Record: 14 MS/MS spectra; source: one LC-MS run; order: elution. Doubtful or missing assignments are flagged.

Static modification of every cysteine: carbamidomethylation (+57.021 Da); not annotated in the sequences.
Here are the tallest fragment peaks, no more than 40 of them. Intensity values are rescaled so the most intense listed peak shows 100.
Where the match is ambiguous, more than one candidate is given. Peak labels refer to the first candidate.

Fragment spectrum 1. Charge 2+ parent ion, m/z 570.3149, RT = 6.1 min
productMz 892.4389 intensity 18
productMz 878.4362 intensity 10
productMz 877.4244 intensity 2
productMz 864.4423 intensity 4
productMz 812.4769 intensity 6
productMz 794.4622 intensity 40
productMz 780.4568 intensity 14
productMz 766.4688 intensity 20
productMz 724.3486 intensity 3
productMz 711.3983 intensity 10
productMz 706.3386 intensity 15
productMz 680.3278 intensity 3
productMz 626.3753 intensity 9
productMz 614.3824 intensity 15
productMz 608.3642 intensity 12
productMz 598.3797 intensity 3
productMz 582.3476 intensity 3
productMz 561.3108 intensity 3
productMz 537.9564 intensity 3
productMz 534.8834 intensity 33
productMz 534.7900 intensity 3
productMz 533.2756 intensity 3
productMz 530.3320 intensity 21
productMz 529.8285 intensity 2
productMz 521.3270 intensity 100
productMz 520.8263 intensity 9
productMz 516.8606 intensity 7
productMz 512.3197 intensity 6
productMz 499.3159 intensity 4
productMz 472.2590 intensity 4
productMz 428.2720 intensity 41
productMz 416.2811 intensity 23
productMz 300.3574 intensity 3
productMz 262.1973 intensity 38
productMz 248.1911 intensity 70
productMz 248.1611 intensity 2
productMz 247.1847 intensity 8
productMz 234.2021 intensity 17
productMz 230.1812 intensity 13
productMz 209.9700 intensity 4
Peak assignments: y_2 (248.1911); y_4 (416.2811); y_6 (614.3824); y_8 (878.4362); b_2 (262.1973); b_6 (724.3486); b_8 (892.4389); y_2-18 (230.1812); y_5-18 (499.3159); y_8-98 (780.4568); b_4-98 (428.2720); b_6-98 (626.3753); b_6-18 (706.3386); b_8-98 (794.4622); a_2 (234.2021); a_8 (864.4423); precursor-98^2+ (521.3270); precursor-18^2+ (561.3108)
Best match: R(+6)VPS(ph)PTPAPK(+4)
Certainty: moderate

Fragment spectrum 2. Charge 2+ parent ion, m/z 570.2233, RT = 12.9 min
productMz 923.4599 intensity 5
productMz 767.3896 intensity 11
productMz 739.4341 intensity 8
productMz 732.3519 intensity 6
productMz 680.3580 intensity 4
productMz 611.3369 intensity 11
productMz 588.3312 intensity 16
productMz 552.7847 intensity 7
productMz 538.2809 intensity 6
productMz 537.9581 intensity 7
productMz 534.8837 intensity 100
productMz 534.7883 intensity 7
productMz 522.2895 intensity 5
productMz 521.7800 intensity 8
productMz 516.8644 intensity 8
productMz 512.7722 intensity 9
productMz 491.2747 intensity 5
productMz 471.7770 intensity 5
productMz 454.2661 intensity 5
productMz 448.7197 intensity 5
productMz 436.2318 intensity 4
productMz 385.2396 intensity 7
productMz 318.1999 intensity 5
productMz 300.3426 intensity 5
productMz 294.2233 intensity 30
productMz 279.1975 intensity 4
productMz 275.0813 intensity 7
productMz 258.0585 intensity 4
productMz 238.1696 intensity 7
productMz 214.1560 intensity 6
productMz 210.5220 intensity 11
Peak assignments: y_2 (238.1696); y_3 (385.2396); y_5 (611.3369); b_2 (275.0813); y_6-98 (680.3580); y_7-98 (767.3896); b_2-17 (258.0585)
Best match: NCSS(ph)PEFSK(+4)
Certainty: strong
Not ruled out: NCS(ph)SPEFSK(+4) [very weak]
The site of the modification is ambiguous.

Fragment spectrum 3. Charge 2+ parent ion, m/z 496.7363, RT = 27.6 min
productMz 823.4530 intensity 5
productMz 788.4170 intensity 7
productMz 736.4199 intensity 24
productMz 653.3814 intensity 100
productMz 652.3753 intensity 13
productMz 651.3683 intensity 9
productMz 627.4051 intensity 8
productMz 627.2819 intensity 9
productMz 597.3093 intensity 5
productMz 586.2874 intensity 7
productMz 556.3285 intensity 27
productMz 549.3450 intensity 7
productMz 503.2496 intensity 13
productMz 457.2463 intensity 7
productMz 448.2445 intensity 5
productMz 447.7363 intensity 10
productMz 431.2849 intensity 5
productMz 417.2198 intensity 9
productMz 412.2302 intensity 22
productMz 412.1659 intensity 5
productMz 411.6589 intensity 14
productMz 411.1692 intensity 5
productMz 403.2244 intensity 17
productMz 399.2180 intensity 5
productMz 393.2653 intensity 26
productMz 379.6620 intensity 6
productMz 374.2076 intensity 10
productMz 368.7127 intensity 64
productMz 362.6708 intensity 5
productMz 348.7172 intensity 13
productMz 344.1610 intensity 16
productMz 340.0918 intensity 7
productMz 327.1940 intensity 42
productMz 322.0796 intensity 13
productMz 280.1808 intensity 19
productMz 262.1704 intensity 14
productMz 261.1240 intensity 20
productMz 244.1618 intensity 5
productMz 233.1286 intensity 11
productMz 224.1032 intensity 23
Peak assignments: y_2 (280.1808); y_3 (393.2653); y_4 (556.3285); y_5 (653.3814); y_5^2+ (327.1940); b_3 (340.0918); y_2-18 (262.1704); y_6-98 (736.4199); y_6-98^2+ (368.7127); y_7-98 (823.4530); y_7-98^2+ (412.2302); b_3-18 (322.0796); internal PY-28 (233.1286); internal PY (261.1240); internal PYI (374.2076); internal PYIE (503.2496)
Best match: AST(ph)PYIEK(+4)
Certainty: strong
Not ruled out: AS(ph)TPYIEK(+4) [very weak]
The site of the modification is ambiguous.

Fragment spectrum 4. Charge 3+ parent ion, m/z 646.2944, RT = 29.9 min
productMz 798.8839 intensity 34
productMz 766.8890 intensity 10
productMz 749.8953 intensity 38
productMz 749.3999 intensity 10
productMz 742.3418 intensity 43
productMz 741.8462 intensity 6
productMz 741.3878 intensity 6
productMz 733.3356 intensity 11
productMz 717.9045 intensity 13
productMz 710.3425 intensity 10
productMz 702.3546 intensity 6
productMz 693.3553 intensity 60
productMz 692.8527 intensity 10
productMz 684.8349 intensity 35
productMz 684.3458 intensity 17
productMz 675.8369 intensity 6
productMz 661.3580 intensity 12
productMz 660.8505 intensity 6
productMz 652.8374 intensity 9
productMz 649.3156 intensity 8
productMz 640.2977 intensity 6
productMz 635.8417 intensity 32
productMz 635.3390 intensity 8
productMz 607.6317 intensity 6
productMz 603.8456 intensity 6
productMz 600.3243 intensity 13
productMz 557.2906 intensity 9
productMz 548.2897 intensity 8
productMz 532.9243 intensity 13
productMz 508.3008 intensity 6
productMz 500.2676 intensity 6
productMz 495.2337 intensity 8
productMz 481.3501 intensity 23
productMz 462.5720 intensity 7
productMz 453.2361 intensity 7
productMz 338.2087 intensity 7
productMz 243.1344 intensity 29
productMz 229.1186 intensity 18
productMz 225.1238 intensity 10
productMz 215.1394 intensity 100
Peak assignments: y_4 (481.3501); y_9^2+ (557.2906); b_2 (243.1344); y_9-98^2+ (508.3008); y_9-18^2+ (548.2897); y_11-98^2+ (649.3156); y_12-98^2+ (684.8349); y_13-98^2+ (742.3418); y_14-98^2+ (798.8839); b_2-18 (225.1238); b_3-18 (338.2087); b_4-18 (453.2361); a_2 (215.1394); precursor-18^3+ (640.2977); internal ID (229.1186)
Best match: EIIDAS(ph)DK(+4)EGM(ox)S(ph)PAK(+4)R(+6)
Certainty: strong

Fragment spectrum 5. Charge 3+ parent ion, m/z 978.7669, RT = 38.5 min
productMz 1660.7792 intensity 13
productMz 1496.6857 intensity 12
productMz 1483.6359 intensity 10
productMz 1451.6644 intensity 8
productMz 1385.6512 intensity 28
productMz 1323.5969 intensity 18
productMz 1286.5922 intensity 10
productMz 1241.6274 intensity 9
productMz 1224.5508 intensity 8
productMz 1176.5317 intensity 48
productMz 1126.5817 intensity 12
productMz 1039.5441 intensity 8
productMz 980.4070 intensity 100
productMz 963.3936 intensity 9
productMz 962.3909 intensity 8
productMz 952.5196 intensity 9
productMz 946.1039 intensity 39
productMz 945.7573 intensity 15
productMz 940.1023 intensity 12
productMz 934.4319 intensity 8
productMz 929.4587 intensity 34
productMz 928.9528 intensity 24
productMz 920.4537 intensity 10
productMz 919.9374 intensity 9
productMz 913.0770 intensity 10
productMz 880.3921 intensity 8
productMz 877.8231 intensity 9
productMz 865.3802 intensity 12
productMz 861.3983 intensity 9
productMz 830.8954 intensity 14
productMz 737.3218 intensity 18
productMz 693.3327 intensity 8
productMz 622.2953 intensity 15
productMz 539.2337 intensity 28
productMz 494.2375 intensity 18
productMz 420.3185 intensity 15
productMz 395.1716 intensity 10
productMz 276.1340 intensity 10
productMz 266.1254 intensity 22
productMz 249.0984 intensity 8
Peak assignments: y_3 (420.3185); y_10 (1224.5508); y_13 (1483.6359); b_2 (266.1254); b_3 (395.1716); b_4 (494.2375); b_5 (622.2953); b_6 (737.3218); b_7 (865.3802); b_8 (980.4070); b_9^2+ (539.2337); b_10 (1176.5317); b_11 (1323.5969); b_12 (1451.6644); y_8-98 (952.5196); y_9-98 (1039.5441); y_10-98 (1126.5817); y_13-98 (1385.6512); y_13-98^2+ (693.3327); y_15-98 (1660.7792); y_15-98^2+ (830.8954); y_17-98^2+ (928.9528); b_2-17 (249.0984); b_8-18 (962.3909); precursor-98^3+ (946.1039); internal FQ (276.1340); y_17-98^2+ 13C (929.4587); b_8-18 13C (963.3936)
Best match: HQEVQDQDPVFQGSDSSGYQS(ph)DHK(+4)K(+4)
Certainty: moderate
Not ruled out: HQEVQDQDPVFQGSDSS(ph)GYQSDHK(+4)K(+4) [very weak]
The site of the modification is ambiguous.

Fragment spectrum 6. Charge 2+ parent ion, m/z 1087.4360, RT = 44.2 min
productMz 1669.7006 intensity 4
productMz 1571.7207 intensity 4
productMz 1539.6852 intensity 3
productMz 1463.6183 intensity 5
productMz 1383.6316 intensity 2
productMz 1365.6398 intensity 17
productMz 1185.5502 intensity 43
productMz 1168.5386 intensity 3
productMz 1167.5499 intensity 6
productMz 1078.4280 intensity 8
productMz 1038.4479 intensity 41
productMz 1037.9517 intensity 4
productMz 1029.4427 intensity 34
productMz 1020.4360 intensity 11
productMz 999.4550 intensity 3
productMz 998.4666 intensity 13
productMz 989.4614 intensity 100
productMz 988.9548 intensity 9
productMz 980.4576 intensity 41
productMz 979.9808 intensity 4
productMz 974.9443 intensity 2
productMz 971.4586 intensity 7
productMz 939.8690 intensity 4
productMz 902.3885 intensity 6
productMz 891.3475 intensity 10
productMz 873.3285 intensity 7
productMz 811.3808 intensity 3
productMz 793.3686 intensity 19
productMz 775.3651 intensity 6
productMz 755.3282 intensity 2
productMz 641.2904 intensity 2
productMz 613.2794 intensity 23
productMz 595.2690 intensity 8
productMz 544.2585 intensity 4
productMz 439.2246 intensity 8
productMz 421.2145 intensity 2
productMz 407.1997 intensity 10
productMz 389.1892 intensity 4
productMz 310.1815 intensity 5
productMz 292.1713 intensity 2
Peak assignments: y_2 (310.1815); y_3 (439.2246); y_5 (641.2904); y_6 (755.3282); y_7 (902.3885); y_10 (1185.5502); y_12 (1463.6183); b_2 (292.1713); b_3 (407.1997); b_4 (544.2585); y_3-18 (421.2145); y_10-18 (1167.5499); y_12-98 (1365.6398); y_14-98 (1669.7006); b_3-18 (389.1892); b_5-98 (613.2794); b_7-98 (891.3475); precursor-98^2+ (1038.4479); precursor-18^2+ (1078.4280)
Best match: ER(+6)DHS(ph)PT(ph)PSVFNSDEER(+6)
Certainty: strong

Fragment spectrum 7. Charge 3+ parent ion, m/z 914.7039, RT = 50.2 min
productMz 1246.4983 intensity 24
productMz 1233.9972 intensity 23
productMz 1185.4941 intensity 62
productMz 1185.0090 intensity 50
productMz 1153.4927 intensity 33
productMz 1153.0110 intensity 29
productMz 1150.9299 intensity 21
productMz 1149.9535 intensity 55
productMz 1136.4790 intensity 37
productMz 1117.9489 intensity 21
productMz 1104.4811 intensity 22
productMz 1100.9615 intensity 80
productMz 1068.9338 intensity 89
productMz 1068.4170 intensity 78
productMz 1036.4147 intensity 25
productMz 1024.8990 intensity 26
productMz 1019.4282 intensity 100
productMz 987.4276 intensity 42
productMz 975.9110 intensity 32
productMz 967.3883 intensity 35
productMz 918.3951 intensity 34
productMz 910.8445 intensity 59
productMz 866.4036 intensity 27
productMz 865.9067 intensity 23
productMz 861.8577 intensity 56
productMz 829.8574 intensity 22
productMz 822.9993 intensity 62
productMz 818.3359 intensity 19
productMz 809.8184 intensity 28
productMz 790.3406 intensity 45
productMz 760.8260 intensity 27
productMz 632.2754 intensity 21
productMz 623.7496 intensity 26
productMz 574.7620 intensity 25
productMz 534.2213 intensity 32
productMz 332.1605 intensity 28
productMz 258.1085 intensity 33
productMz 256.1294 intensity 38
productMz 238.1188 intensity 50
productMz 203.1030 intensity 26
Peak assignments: y_11 (1246.4983); y_11^2+ (623.7496); y_15^2+ (809.8184); y_17^2+ (910.8445); y_18^2+ (967.3883); y_19^2+ (1024.8990); y_20^2+ (1068.4170); y_21^2+ (1149.9535); y_23^2+ (1233.9972); y_23^3+ (822.9993); y_11-98^2+ (574.7620); y_12-98^2+ (632.2754); y_15-98^2+ (760.8260); y_16-98^2+ (818.3359); y_17-98^2+ (861.8577); y_18-98^2+ (918.3951); y_19-98^2+ (975.9110); y_20-98^2+ (1019.4282); y_20-64^2+ (1036.4147); y_21-98^2+ (1100.9615); y_21-64^2+ (1117.9489); y_22-98^2+ (1136.4790); y_23-98^2+ (1185.0090); b_3-18 (258.1085); internal SPA-18 (238.1188); internal SPA (256.1294); internal PAY (332.1605); internal PAYSD (534.2213)
Best match: TSSPAYSDISDAADDGGS(ph)DSR(+6)SEGM(ox)R(+6)
Certainty: very weak
Not ruled out: TSSPAYSDISDAADDGGSDSR(+6)S(ph)EGM(ox)R(+6) [very weak]; TSSPAYSDISDAADDGGSDS(ph)R(+6)SEGM(ox)R(+6) [very weak]
The site of the modification is ambiguous.

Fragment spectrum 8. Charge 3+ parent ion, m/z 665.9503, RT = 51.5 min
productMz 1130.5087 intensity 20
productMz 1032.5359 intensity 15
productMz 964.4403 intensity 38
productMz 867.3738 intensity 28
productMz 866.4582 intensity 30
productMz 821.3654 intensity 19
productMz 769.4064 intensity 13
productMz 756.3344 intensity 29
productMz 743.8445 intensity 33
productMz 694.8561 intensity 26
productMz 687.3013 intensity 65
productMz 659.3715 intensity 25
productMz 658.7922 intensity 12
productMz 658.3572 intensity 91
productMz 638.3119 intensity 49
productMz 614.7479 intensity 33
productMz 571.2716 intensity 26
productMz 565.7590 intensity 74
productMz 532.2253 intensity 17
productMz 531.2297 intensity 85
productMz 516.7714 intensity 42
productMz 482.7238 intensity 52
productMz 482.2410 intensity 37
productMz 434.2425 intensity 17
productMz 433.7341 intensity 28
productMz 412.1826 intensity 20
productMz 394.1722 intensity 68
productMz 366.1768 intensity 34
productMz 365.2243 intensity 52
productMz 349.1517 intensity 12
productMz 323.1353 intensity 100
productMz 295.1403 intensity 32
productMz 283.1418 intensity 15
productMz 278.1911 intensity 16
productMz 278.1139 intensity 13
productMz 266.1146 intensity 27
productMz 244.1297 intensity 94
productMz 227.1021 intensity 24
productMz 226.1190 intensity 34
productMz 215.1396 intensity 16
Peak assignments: y_3 (365.2243); y_4 (532.2253); y_7 (867.3738); y_8 (964.4403); y_8^2+ (482.7238); y_10^2+ (614.7479); b_5 (412.1826); y_4-98 (434.2425); y_7-98 (769.4064); y_8-98 (866.4582); y_8-98^2+ (433.7341); y_10-98 (1130.5087); y_10-98^2+ (565.7590); y_12-98^2+ (658.7922); y_13-98^2+ (687.3013); y_14-98^2+ (743.8445); b_3-18 (266.1146); b_4-18 (323.1353); b_5-18 (394.1722); internal PGA (226.1190); internal EP (227.1021); internal GPGA (283.1418)
Best match: EGPGALGGEPS(ph)PPTHS(ph)PSR(+6)
Certainty: strong

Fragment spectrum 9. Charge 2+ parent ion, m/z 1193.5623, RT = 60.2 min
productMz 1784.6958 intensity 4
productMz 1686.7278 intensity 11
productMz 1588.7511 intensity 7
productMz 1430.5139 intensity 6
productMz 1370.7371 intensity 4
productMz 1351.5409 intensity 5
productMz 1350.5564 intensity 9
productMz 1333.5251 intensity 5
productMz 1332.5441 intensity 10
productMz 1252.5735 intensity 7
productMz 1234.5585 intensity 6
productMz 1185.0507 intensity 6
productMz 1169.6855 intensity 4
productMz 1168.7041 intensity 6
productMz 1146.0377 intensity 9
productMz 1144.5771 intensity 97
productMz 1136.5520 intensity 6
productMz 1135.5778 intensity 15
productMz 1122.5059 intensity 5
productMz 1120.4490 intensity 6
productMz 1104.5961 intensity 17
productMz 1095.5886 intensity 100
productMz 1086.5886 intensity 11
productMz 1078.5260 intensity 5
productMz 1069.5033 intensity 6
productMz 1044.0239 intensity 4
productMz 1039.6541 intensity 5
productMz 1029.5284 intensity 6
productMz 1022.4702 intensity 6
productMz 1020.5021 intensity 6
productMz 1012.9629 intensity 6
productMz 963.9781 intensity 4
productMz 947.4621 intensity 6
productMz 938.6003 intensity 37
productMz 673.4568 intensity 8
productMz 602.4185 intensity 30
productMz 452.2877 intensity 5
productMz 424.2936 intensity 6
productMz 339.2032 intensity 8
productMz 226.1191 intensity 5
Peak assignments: y_5 (602.4185); y_6 (673.4568); y_9 (938.6003); y_10 (1039.6541); y_11 (1168.7041); y_13 (1370.7371); b_3 (424.2936); b_15 (1784.6958); y_19-98^2+ (1078.5260); b_9-98 (1120.4490); b_11-98 (1350.5564); b_11-18 (1430.5139); b_15-98 (1686.7278); b_18-98^2+ (1012.9629); b_19-98^2+ (1069.5033); precursor-98^2+ (1144.5771); precursor-17^2+ (1185.0507); internal PQ (226.1191); internal PQL (339.2032); internal PQLI (452.2877)
Best match: K(+4)R(+6)ES(ph)ES(ph)ESDETPPAAPQLIK(+4)
Certainty: weak
Not ruled out: K(+4)R(+6)ES(ph)ESES(ph)DETPPAAPQLIK(+4) [very weak]; K(+4)R(+6)ESES(ph)ES(ph)DETPPAAPQLIK(+4) [very weak]
The site of the modification is ambiguous.

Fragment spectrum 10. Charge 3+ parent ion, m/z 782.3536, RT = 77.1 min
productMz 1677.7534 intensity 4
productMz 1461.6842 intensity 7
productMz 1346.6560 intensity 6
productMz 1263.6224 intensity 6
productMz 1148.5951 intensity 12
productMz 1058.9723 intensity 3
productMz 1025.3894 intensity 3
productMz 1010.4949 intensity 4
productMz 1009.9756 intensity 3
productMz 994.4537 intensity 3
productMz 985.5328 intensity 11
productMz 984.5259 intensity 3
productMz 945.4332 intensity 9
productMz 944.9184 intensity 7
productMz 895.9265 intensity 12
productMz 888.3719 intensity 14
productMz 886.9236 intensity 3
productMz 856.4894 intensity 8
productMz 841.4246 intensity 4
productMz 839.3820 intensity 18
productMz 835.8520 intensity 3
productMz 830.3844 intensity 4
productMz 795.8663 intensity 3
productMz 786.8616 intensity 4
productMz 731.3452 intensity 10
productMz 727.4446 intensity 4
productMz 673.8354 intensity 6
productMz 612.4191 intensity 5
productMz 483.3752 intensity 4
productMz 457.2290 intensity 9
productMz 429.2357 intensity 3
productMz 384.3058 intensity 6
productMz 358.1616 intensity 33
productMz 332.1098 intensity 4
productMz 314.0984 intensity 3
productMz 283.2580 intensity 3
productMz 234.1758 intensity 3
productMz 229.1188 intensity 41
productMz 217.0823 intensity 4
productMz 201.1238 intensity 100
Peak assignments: y_2 (283.2580); y_3 (384.3058); y_4 (483.3752); y_5 (612.4191); y_6 (727.4446); y_7 (856.4894); y_8 (985.5328); y_9 (1148.5951); y_10 (1263.6224); y_14^2+ (888.3719); y_15^2+ (944.9184); y_16^2+ (994.4537); y_17^2+ (1058.9723); b_2 (229.1188); b_3 (358.1616); b_4 (457.2290); y_11-98 (1346.6560); y_11-98^2+ (673.8354); y_12-98 (1461.6842); y_12-98^2+ (731.3452); y_13-98^2+ (795.8663); y_13-18^2+ (835.8520); y_14-98 (1677.7534); y_14-98^2+ (839.3820); y_15-98^2+ (895.9265); y_17-98^2+ (1009.9756); a_2 (201.1238); a_4 (429.2357); internal SE (217.0823); internal TK(+4) (234.1758); internal SED-18 (314.0984); internal SED (332.1098)
Best match: DIEVLSEDT(ph)DYEEDEVTK(+4)K(+4)
Certainty: very strong

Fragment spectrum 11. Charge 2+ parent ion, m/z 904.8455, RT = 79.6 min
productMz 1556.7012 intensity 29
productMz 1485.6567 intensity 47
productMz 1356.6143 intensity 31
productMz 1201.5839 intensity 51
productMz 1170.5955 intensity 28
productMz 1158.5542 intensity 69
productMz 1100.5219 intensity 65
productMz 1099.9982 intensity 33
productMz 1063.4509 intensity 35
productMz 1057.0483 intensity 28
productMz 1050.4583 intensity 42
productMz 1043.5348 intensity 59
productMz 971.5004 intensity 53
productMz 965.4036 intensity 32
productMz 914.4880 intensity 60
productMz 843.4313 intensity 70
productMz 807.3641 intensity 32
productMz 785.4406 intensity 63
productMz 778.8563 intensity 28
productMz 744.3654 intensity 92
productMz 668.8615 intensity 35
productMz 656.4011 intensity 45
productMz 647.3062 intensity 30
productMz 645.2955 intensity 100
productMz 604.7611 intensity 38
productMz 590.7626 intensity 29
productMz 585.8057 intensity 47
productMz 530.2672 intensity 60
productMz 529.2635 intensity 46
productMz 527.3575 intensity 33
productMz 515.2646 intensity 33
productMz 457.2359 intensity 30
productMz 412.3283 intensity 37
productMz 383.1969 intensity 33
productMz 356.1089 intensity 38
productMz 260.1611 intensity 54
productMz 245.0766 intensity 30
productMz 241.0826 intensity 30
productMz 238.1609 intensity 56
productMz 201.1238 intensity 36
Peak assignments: y_3 (383.1969); y_4 (530.2672); y_5 (645.2955); y_6 (744.3654); y_7 (843.4313); y_8 (971.5004); y_9 (1100.5219); y_10 (1201.5839)
Best match: S(ph)SGS(ph)ETEQVVDFSDR(+6)
Certainty: very weak
Not ruled out: S(ph)S(ph)GSETEQVVDFSDR(+6) [very weak]; SS(ph)GS(ph)ETEQVVDFSDR(+6) [very weak]
The site of the modification is ambiguous.

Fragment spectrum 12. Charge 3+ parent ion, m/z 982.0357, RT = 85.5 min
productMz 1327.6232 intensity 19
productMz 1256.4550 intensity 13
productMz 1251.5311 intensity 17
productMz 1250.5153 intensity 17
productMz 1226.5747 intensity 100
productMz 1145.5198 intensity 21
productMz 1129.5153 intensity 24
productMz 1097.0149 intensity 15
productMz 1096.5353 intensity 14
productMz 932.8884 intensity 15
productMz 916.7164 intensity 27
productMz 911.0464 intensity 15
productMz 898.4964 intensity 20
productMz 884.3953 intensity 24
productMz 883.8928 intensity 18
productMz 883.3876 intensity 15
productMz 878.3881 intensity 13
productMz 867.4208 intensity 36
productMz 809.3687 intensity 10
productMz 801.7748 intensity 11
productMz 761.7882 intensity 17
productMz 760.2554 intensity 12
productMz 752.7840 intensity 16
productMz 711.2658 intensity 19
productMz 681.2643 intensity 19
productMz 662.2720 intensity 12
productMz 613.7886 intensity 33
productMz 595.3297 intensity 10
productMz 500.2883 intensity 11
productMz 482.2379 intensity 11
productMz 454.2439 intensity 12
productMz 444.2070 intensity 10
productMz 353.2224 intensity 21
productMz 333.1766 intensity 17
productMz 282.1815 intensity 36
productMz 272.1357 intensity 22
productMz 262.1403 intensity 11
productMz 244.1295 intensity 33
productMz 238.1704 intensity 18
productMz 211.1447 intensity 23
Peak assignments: y_2 (262.1403); y_3 (333.1766); y_8 (867.4208); y_10 (1129.5153); y_11 (1226.5747); y_11^2+ (613.7886); y_12 (1327.6232); b_2 (272.1357); b_5 (681.2643); b_6 (809.3687); y_2-18 (244.1295); b_4-98 (454.2439); b_12-98^2+ (760.2554)
Best match: RDS(ph)LEKES(ph)S(ph)DDDTPFDGSNYLADK
Certainty: strong

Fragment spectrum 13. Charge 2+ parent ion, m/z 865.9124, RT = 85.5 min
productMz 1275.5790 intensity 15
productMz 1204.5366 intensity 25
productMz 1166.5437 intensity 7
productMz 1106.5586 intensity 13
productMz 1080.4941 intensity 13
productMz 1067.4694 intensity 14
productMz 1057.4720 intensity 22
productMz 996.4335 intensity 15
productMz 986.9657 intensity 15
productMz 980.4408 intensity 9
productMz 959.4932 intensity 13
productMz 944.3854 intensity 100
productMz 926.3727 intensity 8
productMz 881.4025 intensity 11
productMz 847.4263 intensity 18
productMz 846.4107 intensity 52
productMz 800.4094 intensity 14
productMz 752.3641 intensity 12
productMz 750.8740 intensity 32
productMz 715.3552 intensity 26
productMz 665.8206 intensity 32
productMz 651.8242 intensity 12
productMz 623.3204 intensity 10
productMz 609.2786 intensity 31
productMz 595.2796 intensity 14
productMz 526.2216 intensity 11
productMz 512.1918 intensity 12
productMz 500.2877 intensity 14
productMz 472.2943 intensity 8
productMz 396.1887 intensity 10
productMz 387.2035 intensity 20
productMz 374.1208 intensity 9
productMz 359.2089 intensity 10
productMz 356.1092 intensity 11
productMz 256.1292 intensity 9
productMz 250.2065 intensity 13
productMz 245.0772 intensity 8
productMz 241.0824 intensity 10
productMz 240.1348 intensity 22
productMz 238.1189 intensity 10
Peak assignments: y_8 (944.3854); y_9 (1057.4720); y_10 (1204.5366); y_11 (1275.5790); y_8-98 (846.4107); y_8-18 (926.3727); y_9-98 (959.4932); y_10-98 (1106.5586); internal SPA-18 (238.1189); internal PAA (240.1348); internal SPA (256.1292); internal PAAF (387.2035); internal PAAFL (500.2877)
Best match: LSSPAAFLPACNS(ph)PSK(+4)
Certainty: weak
Not ruled out: LSSPAAFLPACNSPS(ph)K(+4) [very weak]
The site of the modification is ambiguous.

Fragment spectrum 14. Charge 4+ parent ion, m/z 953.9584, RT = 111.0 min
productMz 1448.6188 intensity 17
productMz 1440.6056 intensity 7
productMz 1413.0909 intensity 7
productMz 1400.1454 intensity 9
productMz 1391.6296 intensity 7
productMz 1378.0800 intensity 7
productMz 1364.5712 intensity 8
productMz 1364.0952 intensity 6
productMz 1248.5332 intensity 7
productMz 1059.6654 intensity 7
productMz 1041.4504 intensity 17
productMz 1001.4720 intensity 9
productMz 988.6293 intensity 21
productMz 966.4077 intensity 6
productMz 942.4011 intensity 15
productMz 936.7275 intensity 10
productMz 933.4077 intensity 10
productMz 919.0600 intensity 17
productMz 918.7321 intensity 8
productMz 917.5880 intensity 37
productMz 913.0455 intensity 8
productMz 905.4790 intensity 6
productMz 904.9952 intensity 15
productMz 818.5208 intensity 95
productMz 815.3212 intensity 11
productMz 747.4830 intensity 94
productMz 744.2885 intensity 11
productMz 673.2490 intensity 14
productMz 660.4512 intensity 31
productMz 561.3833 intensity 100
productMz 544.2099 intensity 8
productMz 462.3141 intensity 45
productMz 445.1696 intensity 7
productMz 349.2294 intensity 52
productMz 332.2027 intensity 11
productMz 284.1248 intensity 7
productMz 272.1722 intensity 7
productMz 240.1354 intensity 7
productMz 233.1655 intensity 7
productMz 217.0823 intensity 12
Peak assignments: y_3 (349.2294); y_4 (462.3141); y_5 (561.3833); y_6 (660.4512); y_7 (747.4830); y_8 (818.5208); y_9 (917.5880); y_10 (988.6293); y_11 (1059.6654); b_2 (217.0823); b_4 (445.1696); b_18^2+ (1041.4504); b_22^2+ (1248.5332); b_25^2+ (1413.0909); b_25^3+ (942.4011); b_26^2+ (1448.6188); y_3-17 (332.2027); b_25-98^2+ (1364.0952); internal PEG (284.1248); internal PEGME (544.2099); internal PEGMEE (673.2490)
Best match: SENNSS(ph)NSDIVHVEK(+4)EEVPEGMEEAAVASVVLPAR(+6)
Certainty: very weak
Not ruled out: SENNSSNS(ph)DIVHVEK(+4)EEVPEGMEEAAVASVVLPAR(+6) [very weak]; SENNS(ph)SNSDIVHVEK(+4)EEVPEGMEEAAVASVVLPAR(+6) [very weak]
The site of the modification is ambiguous.

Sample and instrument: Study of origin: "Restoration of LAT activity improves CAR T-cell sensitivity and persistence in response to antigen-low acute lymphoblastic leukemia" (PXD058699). Origin (species): Homo sapiens. The proteins had been digested by trypsin. Peptides were fragmented with HCD and the spectra were recorded on Q Exactive HF-X.